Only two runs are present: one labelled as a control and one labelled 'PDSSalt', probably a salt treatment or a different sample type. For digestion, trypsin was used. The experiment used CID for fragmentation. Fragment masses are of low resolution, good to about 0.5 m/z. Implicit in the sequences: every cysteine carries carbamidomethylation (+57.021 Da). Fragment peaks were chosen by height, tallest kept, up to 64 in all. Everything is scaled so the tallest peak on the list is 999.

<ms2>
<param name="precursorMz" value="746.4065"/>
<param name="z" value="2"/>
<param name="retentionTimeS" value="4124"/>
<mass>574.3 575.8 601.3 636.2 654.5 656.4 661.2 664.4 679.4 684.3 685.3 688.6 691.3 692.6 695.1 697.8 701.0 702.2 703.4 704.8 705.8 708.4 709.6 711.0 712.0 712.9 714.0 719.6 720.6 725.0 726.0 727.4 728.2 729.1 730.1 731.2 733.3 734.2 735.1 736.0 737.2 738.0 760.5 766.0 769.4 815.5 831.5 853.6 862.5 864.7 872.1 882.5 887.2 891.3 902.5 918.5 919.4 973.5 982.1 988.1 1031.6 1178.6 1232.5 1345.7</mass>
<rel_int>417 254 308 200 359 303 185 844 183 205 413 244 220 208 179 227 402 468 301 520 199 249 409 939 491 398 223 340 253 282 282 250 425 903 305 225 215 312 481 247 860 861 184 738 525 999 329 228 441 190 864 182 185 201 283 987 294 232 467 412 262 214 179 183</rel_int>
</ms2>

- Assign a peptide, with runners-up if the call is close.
  AIEFLSETNNLLK
Match probability: 0.99
Runners-up: none

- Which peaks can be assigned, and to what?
  601.3 -> y5, 702.2 -> y6, 831.5 -> y7, 918.5 -> y8, 1031.6 -> y9, 1178.6 -> y10, 654.5 -> y11^2, 711.0 -> y12^2, 574.3 -> b5, 661.2 -> b6, 891.3 -> b8, 1232.5 -> b11, 1345.7 -> b12, 684.3 -> y6-H2O, 737.2 -> parent-H2O^2, 919.4 -> y8 iso1

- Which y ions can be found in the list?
  y5, y6, y7, y8, y9, y10, y11 and y12.

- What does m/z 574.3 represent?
  The peak at m/z 574.3 is the ion b5, which here means the first 5 residues (AIEFL), charge 1+.

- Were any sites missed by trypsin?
  No missed sites.